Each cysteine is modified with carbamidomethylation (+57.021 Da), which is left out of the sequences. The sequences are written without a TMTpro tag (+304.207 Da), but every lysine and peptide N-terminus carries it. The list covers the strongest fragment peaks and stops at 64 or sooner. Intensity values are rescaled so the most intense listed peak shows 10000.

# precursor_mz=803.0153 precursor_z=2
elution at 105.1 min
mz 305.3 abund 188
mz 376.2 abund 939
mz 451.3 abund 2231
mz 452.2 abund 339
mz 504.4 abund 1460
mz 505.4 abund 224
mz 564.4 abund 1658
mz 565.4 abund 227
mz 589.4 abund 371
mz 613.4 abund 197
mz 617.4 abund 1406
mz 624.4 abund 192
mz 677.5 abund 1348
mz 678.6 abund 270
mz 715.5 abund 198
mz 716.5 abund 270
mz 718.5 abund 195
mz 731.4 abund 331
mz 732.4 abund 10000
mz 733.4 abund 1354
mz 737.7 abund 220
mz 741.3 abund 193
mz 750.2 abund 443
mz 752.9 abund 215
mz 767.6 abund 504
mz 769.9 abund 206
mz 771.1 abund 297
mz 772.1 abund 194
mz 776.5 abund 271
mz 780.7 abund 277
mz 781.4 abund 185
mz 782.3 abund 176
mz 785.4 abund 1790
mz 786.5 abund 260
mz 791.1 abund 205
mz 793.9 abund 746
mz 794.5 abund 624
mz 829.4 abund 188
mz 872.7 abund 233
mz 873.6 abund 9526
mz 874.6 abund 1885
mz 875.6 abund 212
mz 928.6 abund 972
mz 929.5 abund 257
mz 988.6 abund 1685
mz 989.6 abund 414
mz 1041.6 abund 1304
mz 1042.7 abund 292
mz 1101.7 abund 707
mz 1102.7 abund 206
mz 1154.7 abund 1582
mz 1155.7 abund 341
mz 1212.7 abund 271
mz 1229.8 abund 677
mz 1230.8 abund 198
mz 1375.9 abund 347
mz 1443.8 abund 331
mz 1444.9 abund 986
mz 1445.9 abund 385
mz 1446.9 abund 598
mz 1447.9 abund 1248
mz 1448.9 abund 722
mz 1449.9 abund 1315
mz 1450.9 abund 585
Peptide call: AQIDPVLLK
Confidence in the match: very high
Competing matches: none
Elemental formula: C62[13C]14H131N13[15N]4O19 | Monoisotopic mass: 1604.0158 Da | Intensity explained: 74% | Cleavages seen: 8 of 8 | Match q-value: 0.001 | Source protein: Remodeling and spacing factor 1 (RSF1, Q96T23) | Location: 207-215 | Taxon: Homo sapiens
Ions assigned: 376.2 [b1] | 451.3 [y1] | 452.2 [y1 M+1] | 504.4 [b2] | 505.4 [b2 M+1] | 564.4 [y2] | 565.4 [y2 M+1] | 589.4 [a3] | 617.4 [b3] | 677.5 [y3] | 678.6 [y3 M+1] | 715.5 [b4-NH3] | 732.4 [b4] | 733.4 [b4 M+1] | 776.5 [y4] | 829.4 [b5] | 873.6 [y5] | 874.6 [y5 M+1] | 928.6 [b6] | 929.5 [b6 M+1] | 988.6 [y6] | 989.6 [y6 M+1] | 1041.6 [b7] | 1042.7 [b7 M+1] | 1101.7 [y7] | 1102.7 [y7 M+1] | 1154.7 [b8] | 1155.7 [b8 M+1] | 1212.7 [y8-NH3] | 1229.8 [y8] | 1230.8 [y8 M+1]

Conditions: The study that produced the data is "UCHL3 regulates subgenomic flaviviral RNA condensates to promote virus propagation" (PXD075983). organism=Homo sapiens. The study asks which host proteins associate with Zika virus subgenomic flaviviral RNA (sfRNA) during infection. HEK293 cells expressing a BoxB-tagged sfRNA or a control RNA motif together with the BASU biotin ligase were infected with Zika virus or mock-infected, and biotinylated proteins were captured on streptavidin and quantified by isobaric-labelled LC-MS/MS. Biotin-labelled proteins captured on streptavidin magnetic beads, eluted by boiling, digested, TMT labelled, peptides fractionated; LC-MS/MS on Q Exactive Orbitrap. Sample conditions: strain: HEK293; material: streptavidin pulldown of cell lysate; extract: biotinylated proteins (BASU proximity labelling, streptavidin enrichment); mixed conditions: ZIKV sfRNA-BoxB or control RNA motif, Zika virus or mock infection. Digested with trypsin. Peptides were fragmented with CID and the spectra were recorded on Q Exactive HF. The fragment scans are low resolution (about ±0.5 m/z).